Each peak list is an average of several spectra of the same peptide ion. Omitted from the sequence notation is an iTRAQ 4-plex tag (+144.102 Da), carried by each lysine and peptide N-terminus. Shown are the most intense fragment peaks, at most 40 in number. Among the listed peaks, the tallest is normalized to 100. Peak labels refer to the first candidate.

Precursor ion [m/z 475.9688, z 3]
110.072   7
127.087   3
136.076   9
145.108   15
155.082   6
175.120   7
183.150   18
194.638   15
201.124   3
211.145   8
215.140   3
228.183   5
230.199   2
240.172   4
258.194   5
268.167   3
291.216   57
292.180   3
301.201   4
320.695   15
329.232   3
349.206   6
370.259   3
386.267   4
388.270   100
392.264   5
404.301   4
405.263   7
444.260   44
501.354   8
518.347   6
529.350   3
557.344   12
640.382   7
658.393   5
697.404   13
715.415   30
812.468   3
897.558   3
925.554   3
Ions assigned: 388.270 y2 | 291.216 y1 | 444.260 b3 | 715.415 b6 | 183.150 internal PI-CO | 145.108 tag ion | 194.638 y2++ | 697.404 b6-H2O | 557.344 b4 | 211.145 internal PI | 501.354 y3 | 640.382 b5-H2O | 155.082 internal GP | 258.194 b1 | 658.393 b5 | 215.140 internal LT | 268.167 internal GPI | 329.232 b2 | 897.558 a8 | 370.259 y2-H2O | 812.468 b7 | 925.554 b8 | 127.087 internal GP-CO | 529.350 a4 | 230.199 a1
Candidate sequences:
  LADLTGPIIPK	0.99
Mods: only the fixed ones | Chemical formula: C61[13C]6H116N14[15N]2O17 | Calculated monoisotopic mass: 1424.8846 Da | Intensity explained: 81% | Backbone bonds with an ion: 10 of 10

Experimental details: Species: Plasmodium falciparum. Fragmentation by HCD.